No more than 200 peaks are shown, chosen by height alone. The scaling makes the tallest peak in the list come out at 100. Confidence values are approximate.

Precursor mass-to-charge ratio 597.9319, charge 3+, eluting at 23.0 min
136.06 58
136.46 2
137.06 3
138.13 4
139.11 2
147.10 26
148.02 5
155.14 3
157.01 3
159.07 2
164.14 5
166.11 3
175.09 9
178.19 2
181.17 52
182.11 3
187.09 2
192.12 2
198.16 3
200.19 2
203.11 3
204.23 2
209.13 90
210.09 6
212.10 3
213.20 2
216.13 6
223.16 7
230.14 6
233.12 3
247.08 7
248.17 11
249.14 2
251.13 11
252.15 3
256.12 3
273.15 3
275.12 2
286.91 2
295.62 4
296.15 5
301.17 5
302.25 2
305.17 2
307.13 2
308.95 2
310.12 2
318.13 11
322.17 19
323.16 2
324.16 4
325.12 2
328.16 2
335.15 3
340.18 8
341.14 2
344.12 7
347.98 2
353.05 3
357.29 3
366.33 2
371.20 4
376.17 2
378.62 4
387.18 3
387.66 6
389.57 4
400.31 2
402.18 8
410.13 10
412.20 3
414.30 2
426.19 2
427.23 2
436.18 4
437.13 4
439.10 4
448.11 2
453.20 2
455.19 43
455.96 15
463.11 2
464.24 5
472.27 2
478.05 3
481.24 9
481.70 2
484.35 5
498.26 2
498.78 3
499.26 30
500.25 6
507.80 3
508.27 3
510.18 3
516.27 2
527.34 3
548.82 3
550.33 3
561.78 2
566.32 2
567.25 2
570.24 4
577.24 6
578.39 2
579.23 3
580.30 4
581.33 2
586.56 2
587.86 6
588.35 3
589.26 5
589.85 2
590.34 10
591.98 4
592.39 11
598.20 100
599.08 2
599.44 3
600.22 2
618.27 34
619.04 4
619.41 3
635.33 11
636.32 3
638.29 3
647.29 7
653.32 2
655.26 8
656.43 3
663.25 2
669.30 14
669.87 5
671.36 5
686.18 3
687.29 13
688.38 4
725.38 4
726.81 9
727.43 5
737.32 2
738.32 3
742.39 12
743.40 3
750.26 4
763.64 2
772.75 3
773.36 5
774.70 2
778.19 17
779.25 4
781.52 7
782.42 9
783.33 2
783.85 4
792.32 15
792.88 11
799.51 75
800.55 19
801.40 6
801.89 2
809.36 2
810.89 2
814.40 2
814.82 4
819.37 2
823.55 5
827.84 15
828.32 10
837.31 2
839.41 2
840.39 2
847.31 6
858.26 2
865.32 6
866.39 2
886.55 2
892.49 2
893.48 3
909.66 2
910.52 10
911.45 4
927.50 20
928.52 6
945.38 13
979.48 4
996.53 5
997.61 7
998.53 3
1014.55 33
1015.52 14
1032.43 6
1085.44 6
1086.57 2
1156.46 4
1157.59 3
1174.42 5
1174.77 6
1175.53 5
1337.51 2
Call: HAMDYC(+57.02)SQGSRPPGTK
Est. probability: 99%
PTMs: carbamidomethylation on C6 | Molecular formula: C73H114N24O25S2 | Theoretical neutral mass: 1790.7828 Da | Bond coverage: 15 of 15 | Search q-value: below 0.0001 | Protein match: HP domain-containing protein (AB1Y20_017897, A0AB34JQ23) | Location: 318-333 | Taxon: Prymnesium parvum | Observed mass: 1790.774 Da | Order taken from the database: none
What each peak is:
136.06 immonium Y
147.10 y1
181.17 a2
209.13 b2
248.17 y2
305.17 y3
322.17 b3-H2O
340.18 b3
402.18 y4
455.19 b4
481.24 y5-H2O
499.26 y5
500.25 y5 isotope
618.27 b5
647.29 b11^2
655.26 y6
656.43 y6 isotope
669.30 y12^2
726.81 y13^2
742.39 y7
743.40 y7 isotope
778.19 b6
779.25 b6 isotope
782.42 y8-NH3
783.33 y8-NH3 isotope
792.32 y14^2
799.51 y8
800.55 y8 isotope
827.84 y15^2
865.32 b7
866.39 b7 isotope
910.52 y9-NH3
911.45 y9-NH3 isotope
927.50 y9
928.52 y9 isotope
1014.55 y10
1015.52 y10 isotope

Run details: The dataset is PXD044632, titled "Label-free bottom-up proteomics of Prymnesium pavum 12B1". Sample organism: Prymnesium parvum. Sample details: strain: 12B1; material: lyophilized cell pellet; extract: tryptic peptides (urea/SDS lysate). For digestion, trypsin was used. Fragmentation was carried out by HCD, with Orbitrap Fusion as the instrument. Low-resolution MS/MS; allow 0.5 m/z on fragment masses.